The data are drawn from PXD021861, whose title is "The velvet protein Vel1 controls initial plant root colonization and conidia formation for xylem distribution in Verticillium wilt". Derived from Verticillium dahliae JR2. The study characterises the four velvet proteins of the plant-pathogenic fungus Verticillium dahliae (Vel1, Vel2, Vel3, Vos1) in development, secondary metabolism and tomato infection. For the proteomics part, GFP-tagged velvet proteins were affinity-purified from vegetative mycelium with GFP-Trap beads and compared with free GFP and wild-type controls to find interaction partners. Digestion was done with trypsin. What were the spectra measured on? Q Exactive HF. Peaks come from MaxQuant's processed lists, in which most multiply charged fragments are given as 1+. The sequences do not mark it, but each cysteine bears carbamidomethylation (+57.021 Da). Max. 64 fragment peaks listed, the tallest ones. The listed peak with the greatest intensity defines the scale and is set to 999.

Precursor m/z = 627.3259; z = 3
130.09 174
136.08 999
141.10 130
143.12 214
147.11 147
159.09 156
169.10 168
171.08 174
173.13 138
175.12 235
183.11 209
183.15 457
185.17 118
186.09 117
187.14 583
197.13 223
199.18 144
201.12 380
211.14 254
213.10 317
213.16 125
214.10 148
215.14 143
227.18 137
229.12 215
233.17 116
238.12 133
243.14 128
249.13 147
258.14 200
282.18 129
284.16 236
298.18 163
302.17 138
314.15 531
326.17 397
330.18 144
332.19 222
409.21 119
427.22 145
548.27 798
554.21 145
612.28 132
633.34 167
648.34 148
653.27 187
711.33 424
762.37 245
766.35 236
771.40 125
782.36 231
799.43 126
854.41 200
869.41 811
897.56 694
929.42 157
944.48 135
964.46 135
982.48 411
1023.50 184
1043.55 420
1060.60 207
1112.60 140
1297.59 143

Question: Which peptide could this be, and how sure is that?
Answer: STLAPLSEVLSAYSEGQK - near certain

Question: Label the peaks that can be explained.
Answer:
130.09,y1-NH3
136.08,immonium Y
147.11,y1
171.08,b2-H2O
258.14,y2-NH3
282.18,int. LAP
284.16,b3-H2O
298.18,int. PLS
302.17,b3
332.19,y3
548.27,y5
711.33,y6
782.36,y7
799.43,b8
869.41,y8
964.46,y9-H2O
982.48,y9

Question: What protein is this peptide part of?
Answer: Biotin carboxylase (BJF96_g3229, A0AA44WMY0), residues 902 to 919 (shared; other genes: 1).